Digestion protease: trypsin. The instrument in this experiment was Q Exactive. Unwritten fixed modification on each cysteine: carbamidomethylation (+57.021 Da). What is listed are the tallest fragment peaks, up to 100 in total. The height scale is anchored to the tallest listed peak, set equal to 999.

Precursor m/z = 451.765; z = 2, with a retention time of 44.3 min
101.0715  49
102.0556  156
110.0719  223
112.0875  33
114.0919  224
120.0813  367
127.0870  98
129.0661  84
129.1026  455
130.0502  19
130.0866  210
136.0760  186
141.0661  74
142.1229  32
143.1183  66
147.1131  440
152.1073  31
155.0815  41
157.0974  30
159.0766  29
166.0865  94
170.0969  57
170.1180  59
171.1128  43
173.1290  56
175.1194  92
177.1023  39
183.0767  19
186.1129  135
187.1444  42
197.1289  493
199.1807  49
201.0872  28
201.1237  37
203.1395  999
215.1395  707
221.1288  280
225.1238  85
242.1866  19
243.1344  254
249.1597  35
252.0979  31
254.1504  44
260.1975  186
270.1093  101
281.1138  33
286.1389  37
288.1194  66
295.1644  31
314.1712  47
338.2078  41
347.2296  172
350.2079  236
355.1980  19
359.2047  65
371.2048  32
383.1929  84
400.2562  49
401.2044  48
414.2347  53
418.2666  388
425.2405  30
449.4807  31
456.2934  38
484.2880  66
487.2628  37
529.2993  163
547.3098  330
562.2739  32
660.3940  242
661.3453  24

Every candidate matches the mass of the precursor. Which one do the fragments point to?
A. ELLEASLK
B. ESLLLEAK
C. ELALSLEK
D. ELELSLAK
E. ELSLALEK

Answer: A, ELLEASLK. Count of matched b and y ions: 7 for A, 1 for B, 4 for C, 4 for D and 3 for E.

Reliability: near certain, 99%
Annotated peaks:
mz,ion
102.06,a1
129.10,y1-18
130.09,y1-17
147.11,y1
201.12,y4-17^2
215.14,a2
225.12,b2-18
242.19,y2-18
243.13,b2
260.20,y2
270.11,EAS-18 internal
288.12,EAS internal
314.17,LEA internal
338.21,b3-18
347.23,y3
400.26,y4-18
401.20,LEAS internal
418.27,y4
529.30,y5-18
547.31,y5
660.39,y6
Looks chimeric with: RDVLLNGVQPSR, 3+, precursor 451.93. Ions: y1 175.12, y3 359.20, b3 371.20, b4 484.29, y4 487.26